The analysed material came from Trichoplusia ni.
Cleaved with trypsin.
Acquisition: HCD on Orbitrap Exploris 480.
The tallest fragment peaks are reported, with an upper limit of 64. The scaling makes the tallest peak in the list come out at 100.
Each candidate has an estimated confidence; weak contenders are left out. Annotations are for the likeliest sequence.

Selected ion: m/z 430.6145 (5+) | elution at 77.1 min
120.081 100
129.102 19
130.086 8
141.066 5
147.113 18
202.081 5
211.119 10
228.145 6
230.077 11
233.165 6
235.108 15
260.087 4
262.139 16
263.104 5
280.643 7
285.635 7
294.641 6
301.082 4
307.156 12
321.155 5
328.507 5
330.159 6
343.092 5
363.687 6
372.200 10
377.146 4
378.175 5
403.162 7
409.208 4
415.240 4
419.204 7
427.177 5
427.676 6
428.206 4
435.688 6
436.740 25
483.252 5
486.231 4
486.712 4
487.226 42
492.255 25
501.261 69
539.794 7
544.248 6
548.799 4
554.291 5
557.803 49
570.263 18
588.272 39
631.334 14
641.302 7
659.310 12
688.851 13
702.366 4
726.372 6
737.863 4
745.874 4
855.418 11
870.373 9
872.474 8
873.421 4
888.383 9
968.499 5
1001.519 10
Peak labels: 120.08: F immonium | 129.10: y1-18 | 130.09: y1-17 | 147.11: y1 | 202.08: internal-ND-28 | 211.12: b2-17 | 228.15: b2 | 230.08: internal-ND | 235.11: b5-18^2 | 260.09: internal-SGD | 262.14: y2 | 263.10: internal-DF | 285.64: b6-18^2 | 294.64: b6^2 | 321.16: b7-18^2 | 330.16: b7^2 | 372.20: b4 | 377.15: internal-NDF | 378.18: b8-18^2 | 409.21: y3 | 435.69: b9-18^2 | 436.74: y7^2 | 487.23: b5 | 492.26: y8-18^2 | 501.26: y8^2 | 548.80: y9-18^2 | 557.80: y9^2 | 570.26: b6-18 | 588.27: b6 | 631.33: y10^2 | 641.30: y17^3 | 659.31: b7 | 688.85: y11^2 | 702.37: y5 | 745.87: y12^2 | 870.37: b9-18 | 872.47: y7 | 888.38: b9 | 1001.52: y8
Assignment: ARSGDTANDFIEGLRHFDK - very strong
Molecular formula: C92H141N29O31
Theoretical neutral mass: 2148.0348 Da
Share of listed intensity explained: 81%
Bonds covered: 14 of 18
Protein's organism: Trichoplusia ni
Order not shown by the fragments: A1-R2, S3-G4, G13-L14, R15-H16